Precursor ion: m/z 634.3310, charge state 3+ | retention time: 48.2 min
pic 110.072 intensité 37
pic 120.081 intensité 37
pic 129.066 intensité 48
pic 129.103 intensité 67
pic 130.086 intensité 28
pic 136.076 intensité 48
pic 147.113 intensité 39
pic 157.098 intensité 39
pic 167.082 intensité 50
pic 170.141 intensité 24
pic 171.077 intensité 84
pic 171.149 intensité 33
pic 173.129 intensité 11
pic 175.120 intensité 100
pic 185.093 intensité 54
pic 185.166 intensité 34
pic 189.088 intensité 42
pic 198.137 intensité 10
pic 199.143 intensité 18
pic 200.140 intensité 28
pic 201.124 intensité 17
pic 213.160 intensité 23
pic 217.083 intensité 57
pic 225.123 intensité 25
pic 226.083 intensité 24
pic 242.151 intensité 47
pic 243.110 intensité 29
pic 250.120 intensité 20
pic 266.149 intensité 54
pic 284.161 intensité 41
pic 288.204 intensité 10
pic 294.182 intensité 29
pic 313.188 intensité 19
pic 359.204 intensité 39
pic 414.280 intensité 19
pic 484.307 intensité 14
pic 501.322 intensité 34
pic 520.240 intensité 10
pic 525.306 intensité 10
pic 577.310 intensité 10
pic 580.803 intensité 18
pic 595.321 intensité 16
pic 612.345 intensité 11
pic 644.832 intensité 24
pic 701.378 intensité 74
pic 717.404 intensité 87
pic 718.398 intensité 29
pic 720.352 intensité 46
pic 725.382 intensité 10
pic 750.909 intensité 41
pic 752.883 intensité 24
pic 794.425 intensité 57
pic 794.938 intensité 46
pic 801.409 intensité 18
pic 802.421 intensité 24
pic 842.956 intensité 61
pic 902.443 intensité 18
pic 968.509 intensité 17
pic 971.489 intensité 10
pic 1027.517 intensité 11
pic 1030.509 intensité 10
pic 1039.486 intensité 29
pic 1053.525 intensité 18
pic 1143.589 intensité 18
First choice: TDPSVLQLQSDSELGRR (prob. 0.99)
Chemical formula: C78H133N25O30; Matched intensity: 38%; Bonds covered: 9 of 16; Precursor neutral mass: 1899.971 Da; Residues the ladder does not order: T1-D2, L8-D11, S12-E13, L14-R16
Annotated peaks: y1 at 175.120 | y4 at 501.322 | y6 at 717.404 | y6²⁺ at 359.204 | y10²⁺ at 580.803 | y11²⁺ at 644.832 | y12²⁺ at 701.378 | y13²⁺ at 750.909 | y14²⁺ at 794.425 | y15²⁺ at 842.956 | b2 at 217.083 | y4-NH3 at 484.307 | y8-NH3 at 902.443 | y9-NH3 at 1030.509 | y10-NH3 at 1143.589 | a2 at 189.088 | int(PSV-H2O) at 266.149 | int(PSV) at 284.161 | int(PSVLQ) at 525.306

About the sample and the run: The sample material stems from Homo sapiens. Fragmentation was done with HCD.